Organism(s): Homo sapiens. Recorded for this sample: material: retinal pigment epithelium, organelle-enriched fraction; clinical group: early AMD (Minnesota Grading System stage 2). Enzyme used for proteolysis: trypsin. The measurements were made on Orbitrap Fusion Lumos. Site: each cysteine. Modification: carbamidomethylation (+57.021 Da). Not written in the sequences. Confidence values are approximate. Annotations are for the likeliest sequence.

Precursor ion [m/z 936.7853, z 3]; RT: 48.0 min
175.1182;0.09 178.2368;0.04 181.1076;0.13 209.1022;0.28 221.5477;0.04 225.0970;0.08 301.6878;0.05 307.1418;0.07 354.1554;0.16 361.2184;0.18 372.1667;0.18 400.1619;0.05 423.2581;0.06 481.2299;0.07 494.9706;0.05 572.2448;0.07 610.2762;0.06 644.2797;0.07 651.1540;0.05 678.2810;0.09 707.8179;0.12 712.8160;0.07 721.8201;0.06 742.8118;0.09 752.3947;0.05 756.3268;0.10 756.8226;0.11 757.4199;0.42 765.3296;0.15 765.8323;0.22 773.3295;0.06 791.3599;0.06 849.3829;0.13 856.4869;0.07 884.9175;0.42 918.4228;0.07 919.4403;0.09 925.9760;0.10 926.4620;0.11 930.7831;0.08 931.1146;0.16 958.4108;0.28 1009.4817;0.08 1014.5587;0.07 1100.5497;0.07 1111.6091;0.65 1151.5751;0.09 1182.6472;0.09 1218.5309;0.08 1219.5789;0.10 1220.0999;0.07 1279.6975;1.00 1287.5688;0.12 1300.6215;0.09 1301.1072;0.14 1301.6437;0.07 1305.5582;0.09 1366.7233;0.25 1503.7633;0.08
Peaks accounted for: y1 (175.1182); a2 (181.1076); b2 (209.1022); internal SH (225.0970); b3-H2O (354.1554); y3 (361.2184); b3 (372.1667); internal PYSHS (572.2448); b5 (610.2762); b11-H2O++ (644.2797); b12-H2O++ (712.8160); b12++ (721.8201); y15++ (752.3947); b13-H2O++ (756.3268); b13-NH3++ (756.8226); y7 (757.4199); b13++ (765.3296); b13++ isotope (765.8323); b6 (773.3295); b15++ (849.3829); y8 (856.4869); y18++ (925.9760); prec-H2O+++ (930.7831); prec-NH3+++ (931.1146); b8 (958.4108); y10 (1014.5587); y11 (1111.6091); y12 (1182.6472); b10 (1218.5309); y13 (1279.6975); b11-H2O (1287.5688); y24++ (1300.6215); b11 (1305.5582); y14 (1366.7233); y15 (1503.7633)
Best hit: HAYHTYGQPYSHSPAPSAVPALDSVR (99%)
Elemental formula: C126H182N36O38
Matched intensity: 73%
Backbone bonds with an ion: 16 of 25
Organism: Homo sapiens
Neutral mass: 2807.334 Da
Residues the ladder does not order: H1-A2, H4-T5, G7-Q8, P9-Y10, S17-A18, P20-D23, S24-V25